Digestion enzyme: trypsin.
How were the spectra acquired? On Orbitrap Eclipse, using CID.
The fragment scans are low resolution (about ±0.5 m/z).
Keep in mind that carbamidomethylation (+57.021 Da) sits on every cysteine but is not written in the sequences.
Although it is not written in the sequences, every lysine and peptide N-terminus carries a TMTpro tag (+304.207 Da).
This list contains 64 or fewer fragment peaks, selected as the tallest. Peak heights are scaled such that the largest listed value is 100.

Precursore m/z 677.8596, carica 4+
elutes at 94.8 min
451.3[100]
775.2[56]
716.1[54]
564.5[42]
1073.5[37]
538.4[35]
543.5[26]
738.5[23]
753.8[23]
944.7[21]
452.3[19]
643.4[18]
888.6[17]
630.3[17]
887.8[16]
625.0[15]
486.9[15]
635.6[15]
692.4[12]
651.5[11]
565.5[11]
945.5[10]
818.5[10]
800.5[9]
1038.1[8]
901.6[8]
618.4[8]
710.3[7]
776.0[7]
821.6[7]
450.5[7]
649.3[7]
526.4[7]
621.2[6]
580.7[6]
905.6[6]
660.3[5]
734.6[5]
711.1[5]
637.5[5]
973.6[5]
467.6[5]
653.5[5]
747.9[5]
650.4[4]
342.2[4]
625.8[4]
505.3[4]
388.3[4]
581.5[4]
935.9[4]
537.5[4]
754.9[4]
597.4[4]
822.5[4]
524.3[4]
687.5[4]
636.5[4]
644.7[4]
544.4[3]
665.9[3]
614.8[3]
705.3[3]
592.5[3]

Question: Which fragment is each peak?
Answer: 451.3 = y1; 452.3 = y1 13C; 486.9 = b6^2+; 537.5 = b2-H2O; 543.5 = b7^2+; 564.5 = y2; 565.5 = y2 13C; 625.0 = b8^2+; 635.6 = y3; 636.5 = y3 13C; 775.2 = b11^2+; 821.6 = y5; 822.5 = y5 13C; 901.6 = b5; 944.7 = b14^2+

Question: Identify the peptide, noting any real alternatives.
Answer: HIDCAAIYGNEPEIGEALK
Reliability: very high, 99%
Other contenders: none close